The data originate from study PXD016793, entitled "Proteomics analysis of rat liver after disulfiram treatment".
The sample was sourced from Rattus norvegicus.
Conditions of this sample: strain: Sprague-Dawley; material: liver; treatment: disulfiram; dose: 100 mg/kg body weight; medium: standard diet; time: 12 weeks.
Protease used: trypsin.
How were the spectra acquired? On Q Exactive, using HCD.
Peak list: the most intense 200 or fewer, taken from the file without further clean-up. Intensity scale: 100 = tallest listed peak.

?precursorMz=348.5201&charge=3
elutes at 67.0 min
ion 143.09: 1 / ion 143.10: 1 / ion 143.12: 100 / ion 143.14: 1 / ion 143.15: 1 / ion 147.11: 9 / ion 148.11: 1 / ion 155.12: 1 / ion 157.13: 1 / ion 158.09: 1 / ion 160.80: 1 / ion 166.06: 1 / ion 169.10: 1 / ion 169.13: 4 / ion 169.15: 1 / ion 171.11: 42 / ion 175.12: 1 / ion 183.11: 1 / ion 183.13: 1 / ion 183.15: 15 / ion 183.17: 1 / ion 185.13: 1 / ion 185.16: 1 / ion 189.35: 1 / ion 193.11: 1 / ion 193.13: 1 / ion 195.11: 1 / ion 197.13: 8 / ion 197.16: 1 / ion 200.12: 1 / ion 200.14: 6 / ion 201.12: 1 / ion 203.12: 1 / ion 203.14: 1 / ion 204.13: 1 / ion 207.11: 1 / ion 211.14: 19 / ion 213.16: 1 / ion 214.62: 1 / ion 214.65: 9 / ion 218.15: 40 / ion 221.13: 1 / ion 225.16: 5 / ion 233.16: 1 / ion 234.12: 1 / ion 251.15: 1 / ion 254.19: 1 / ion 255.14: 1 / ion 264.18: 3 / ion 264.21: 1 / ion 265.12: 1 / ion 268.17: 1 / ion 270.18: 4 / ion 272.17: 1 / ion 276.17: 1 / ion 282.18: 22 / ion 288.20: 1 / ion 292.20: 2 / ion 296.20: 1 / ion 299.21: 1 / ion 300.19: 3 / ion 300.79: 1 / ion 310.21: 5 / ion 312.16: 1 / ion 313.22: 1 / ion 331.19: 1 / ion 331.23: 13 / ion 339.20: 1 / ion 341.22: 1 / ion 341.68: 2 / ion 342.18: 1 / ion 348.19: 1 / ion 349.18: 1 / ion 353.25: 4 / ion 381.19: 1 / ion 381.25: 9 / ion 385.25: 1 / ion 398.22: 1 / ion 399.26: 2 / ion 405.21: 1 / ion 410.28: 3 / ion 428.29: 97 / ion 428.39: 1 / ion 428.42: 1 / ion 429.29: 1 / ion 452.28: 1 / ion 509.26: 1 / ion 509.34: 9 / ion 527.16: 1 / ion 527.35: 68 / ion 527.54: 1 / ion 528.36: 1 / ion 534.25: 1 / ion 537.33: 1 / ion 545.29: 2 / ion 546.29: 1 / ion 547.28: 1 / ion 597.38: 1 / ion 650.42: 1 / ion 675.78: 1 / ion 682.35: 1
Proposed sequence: TFLHC[+57.0215]LPR
Confidence: low
Other possibilities: none
Precursor neutral mass: 1042.538 Da
Assigned peaks:
158.09: y1-NH3
175.12: y1
193.13: y3(2+)
221.13: a2
255.14: y2-NH3
272.17: y2
341.68: y5(2+)
342.18: y5(2+) iso1
385.25: y3
398.22: y6(2+)
545.29: y4
546.29: y4 iso1
682.35: y5